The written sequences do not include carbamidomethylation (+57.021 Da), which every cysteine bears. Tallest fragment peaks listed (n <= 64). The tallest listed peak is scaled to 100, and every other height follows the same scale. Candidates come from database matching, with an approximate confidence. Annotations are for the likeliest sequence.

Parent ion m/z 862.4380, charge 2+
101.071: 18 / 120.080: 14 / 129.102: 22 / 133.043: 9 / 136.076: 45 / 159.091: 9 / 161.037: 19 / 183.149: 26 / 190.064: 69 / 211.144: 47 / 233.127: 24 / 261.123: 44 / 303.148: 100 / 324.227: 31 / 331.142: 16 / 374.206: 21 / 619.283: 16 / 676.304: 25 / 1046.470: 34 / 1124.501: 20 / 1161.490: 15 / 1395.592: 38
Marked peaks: 619.283 y5, 676.304 y6, 1124.501 y10, 261.123 b2, 374.206 b3, 129.102 y1-H2O, 233.127 a2, 324.227 int PLL, 101.071 immonium Q, 133.043 immonium C(cam), 136.076 immonium Y
Best hit: YPLLIDVYAGPCSQK [0.90]
PTMs: only the fixed ones | Mass error: -2.1 ppm | Taxon: Rattus norvegicus | Measured neutral mass: 1722.861 Da

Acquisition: Source species: Rattus norvegicus. Sample details: method: nanoLC-MS/MS, data-dependent acquisition, label-free. Digestion protease: trypsin.